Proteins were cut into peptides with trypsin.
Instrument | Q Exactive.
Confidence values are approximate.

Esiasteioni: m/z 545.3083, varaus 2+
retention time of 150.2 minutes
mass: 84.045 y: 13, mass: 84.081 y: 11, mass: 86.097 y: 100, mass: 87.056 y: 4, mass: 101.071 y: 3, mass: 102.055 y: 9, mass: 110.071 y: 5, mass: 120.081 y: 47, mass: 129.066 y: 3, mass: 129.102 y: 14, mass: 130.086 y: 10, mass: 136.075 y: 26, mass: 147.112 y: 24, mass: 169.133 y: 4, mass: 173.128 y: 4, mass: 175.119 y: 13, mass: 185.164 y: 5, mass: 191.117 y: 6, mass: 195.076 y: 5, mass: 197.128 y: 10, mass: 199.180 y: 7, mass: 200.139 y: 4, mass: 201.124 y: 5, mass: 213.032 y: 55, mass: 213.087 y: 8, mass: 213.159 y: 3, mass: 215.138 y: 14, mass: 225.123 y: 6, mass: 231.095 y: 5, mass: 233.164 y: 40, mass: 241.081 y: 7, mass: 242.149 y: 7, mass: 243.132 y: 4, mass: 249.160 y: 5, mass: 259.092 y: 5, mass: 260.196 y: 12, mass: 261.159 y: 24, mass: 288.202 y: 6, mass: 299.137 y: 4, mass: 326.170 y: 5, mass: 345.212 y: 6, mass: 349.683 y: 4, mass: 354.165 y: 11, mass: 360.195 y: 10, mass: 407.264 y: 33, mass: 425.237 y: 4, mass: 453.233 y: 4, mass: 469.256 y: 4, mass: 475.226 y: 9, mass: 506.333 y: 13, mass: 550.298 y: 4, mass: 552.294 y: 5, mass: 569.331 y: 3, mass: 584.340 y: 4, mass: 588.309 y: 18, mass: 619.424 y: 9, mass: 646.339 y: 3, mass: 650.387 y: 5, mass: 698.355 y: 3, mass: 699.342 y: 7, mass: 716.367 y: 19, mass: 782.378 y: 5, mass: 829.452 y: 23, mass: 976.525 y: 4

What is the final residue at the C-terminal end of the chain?
Arginine, written R.

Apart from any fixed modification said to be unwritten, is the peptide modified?
Negative.

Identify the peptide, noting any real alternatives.
LFLQIDNAR - high, 99%

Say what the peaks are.
imm Q-NH3 at 84.045 | imm L/I at 86.097 | imm N at 87.056 | imm Q at 101.071 | imm F at 120.081 | y1 at 175.119 | a2 at 233.164 | int. LQ at 242.149 | b2 at 261.159 | y6-H2O++ at 349.683 | y3 at 360.195 | y4 at 475.226 | y5 at 588.309 | y6-H2O at 698.355 | y6-NH3 at 699.342 | y6 at 716.367 | y7 at 829.452 | y8 at 976.525

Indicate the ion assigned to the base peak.
The peak at m/z 86.097 is the ion imm L/I, which here means the immonium ion of leucine or isoleucine.

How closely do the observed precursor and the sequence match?
From the calculated m/z, 545.3062, an error of +3.9 ppm follows.

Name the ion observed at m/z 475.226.
For m/z 475.226, the assignment is y4: the last 4 residues (DNAR), charge 1+.